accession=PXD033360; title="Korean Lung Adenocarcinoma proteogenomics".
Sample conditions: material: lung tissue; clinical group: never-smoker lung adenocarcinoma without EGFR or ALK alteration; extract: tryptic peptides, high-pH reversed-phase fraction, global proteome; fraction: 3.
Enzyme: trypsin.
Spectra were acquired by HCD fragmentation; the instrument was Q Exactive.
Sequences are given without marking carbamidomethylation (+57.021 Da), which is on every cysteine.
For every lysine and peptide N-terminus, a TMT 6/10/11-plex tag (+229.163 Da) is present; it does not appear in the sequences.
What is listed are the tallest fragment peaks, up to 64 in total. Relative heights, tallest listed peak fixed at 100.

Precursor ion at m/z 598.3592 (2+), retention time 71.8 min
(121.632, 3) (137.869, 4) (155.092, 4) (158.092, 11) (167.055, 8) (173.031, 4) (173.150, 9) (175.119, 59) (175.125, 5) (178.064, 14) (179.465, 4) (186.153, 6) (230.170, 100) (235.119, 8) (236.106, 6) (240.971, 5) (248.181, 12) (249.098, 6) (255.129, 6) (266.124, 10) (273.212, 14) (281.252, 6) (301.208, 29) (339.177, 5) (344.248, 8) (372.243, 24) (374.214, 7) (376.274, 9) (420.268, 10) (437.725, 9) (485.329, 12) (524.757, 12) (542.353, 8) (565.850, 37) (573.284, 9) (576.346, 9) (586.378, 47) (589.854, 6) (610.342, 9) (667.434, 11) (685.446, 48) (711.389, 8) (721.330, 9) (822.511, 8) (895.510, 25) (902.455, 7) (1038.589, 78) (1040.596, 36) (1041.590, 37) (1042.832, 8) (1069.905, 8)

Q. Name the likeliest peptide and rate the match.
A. AALTVHQAR
P(correct): 99%
Other possibilities: none close

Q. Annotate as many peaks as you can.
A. y1-NH3 at 158.092 | y1 at 175.119 | whole tag at 230.170 | a1 at 273.212 | b1 at 301.208 | a2 at 344.248 | b2 at 372.243 | y3 at 374.214 | b3 at 485.329 | b4 at 586.378 | y5 at 610.342 | b5-H2O at 667.434 | b5 at 685.446 | y6 at 711.389 | b6 at 822.511 | y8 at 895.510

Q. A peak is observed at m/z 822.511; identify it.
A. Peak at m/z 822.511, assigned b6: the first 6 residues (AALTVH), charge 1+.

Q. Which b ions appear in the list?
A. b1, b2, b3, b4, b5 and b6.